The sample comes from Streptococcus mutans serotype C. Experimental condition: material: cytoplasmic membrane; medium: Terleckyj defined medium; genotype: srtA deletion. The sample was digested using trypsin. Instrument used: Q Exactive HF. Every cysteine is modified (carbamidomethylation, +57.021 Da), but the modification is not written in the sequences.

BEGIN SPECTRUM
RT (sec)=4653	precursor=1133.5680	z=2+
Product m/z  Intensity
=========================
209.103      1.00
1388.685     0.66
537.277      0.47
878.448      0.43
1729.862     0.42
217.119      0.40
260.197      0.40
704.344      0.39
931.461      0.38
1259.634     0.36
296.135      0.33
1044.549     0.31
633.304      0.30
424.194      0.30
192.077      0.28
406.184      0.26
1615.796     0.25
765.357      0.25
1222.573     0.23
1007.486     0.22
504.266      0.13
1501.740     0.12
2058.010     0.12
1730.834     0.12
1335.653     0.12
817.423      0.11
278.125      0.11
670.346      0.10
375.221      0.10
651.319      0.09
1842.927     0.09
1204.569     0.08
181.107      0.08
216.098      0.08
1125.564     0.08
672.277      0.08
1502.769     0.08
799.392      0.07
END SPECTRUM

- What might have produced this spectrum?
  #1 AHSQINNIESQLNLAEEDIK (high)

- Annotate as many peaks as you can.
  y2 +IK (260.197); y3 +D (375.221); y4 +E (504.266); y5 +E (633.304); y6 +A (704.344); y7 +L (817.423); y8 +N (931.461); y9 +L (1044.549); y11 +SQ (1259.634); y12 +E (1388.685); y13 +I (1501.740); y14 +N (1615.796); y15 +N (1729.862); y16 +I (1842.927); y18 +SQ (2058.010); b2 +AH (209.103); b3 +S (296.135); b4 +Q (424.194); b5 +I (537.277); b6 +N (651.319); b7 +N (765.357); b8 +I (878.448); b9 +E (1007.486); b11 +SQ (1222.573); b12 +L (1335.653); y14-H2O++ (799.392); b3-H2O (278.125); b4-H2O (406.184); b11-H2O (1204.569); a2 (181.107); int(SQ) (216.098)

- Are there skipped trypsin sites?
  Zero missed sites.

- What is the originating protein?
  Septation ring formation regulator EzrA (ezrA, Q8DTQ3), residues 106 to 125.